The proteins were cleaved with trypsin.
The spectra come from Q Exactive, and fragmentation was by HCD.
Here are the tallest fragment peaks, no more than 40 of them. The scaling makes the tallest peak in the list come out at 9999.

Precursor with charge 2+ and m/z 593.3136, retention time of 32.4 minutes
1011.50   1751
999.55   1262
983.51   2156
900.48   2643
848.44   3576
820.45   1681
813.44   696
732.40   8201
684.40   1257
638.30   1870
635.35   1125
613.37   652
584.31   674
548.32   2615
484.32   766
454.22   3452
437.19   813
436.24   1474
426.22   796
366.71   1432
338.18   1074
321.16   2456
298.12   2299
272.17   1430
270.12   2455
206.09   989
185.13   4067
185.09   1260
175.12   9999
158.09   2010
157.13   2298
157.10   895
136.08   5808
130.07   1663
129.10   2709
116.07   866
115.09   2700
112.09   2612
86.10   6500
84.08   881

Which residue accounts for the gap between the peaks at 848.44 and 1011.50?
They sit 163.06 apart, and that matches tyrosine (Y) (residue mass 163.06).

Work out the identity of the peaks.
175.12	y1 +R
338.18	y2 +Y
548.32	y4 +PL
635.35	y5 +S
732.40	y6 +P
366.71	y6^2+
298.12	b2 +[Gln->pyro-Glu]-QW
454.22	b3 +R
638.30	b5 +PS
848.44	b7 +PL
1011.50	b8 +Y
158.09	y1-NH3
321.16	y2-NH3
436.24	y7-NH3^2+
437.19	b3-NH3
270.12	a2
426.22	a3
820.45	a7
983.51	a8
584.31	prec-H2O^2+
157.10	int(PS-CO)
185.09	int(PS)
86.10	Imm-L/I
112.09	Imm-R-NH3
136.08	Imm-Y

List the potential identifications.
  [Gln->pyro-Glu]-QWRPSPLYR, 99%

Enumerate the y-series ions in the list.
y1, y2, y4, y5 and y6.

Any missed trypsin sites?
No missed cleavages.

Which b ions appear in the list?
b2, b3, b5, b7 and b8.

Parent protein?
Tryptophan synthase beta chain (trpB, A3DER4, Acetivibrio thermocellus), residues 79 to 87.